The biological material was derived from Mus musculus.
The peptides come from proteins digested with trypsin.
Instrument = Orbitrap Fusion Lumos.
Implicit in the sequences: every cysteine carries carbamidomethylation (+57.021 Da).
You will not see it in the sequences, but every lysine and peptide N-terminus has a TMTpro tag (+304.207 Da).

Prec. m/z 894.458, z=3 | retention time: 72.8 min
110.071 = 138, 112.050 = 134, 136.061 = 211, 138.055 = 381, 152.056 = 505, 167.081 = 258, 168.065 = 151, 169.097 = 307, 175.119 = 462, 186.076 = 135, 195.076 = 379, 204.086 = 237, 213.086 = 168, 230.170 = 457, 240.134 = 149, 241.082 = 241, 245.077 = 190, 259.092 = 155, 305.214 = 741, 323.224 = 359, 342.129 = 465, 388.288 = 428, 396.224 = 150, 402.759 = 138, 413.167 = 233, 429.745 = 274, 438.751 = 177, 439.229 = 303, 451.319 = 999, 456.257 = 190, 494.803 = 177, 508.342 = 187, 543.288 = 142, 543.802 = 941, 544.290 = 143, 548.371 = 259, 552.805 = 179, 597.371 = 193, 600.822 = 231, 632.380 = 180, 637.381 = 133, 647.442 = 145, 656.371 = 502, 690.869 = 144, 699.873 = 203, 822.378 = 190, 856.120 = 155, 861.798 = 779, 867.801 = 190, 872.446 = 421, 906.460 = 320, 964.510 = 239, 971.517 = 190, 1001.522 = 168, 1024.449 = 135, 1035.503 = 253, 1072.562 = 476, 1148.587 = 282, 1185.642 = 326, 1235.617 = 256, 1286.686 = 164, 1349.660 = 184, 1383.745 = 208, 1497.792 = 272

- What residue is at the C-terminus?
  Residue: arginine (R).

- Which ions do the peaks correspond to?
  175.119 = y1 +R, 456.257 = y4 +PPS, 543.288 = y5 +S, 656.371 = y6 +I, 872.446 = y8 +TD, 971.517 = y9 +V, 1072.562 = y10 +T, 1185.642 = y11 +L, 1286.686 = y12 +T, 1383.745 = y13 +P, 1497.792 = y14 +N, 439.229 = y4-17, 429.745 = b5-98^2, 543.802 = b7-98^2, 600.822 = b8-98^2, 699.873 = b10-98^2, 964.510 = b15-98^2, 861.798 = prec-98^3, 305.214 = whole tag

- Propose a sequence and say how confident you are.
  RRGS(+79.97)DIDNPTLTVTDISPPSR
Match confidence: 99%

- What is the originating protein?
  Mitogen-activated protein kinase kinase kinase 2 (Map3k2, Q61083), residues 328 to 348.

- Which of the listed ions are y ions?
  y1, y4, y5, y6, y8, y9, y10, y11, y12, y13 and y14.

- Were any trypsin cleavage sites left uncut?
  Count: 2. Location: after R1 and R2.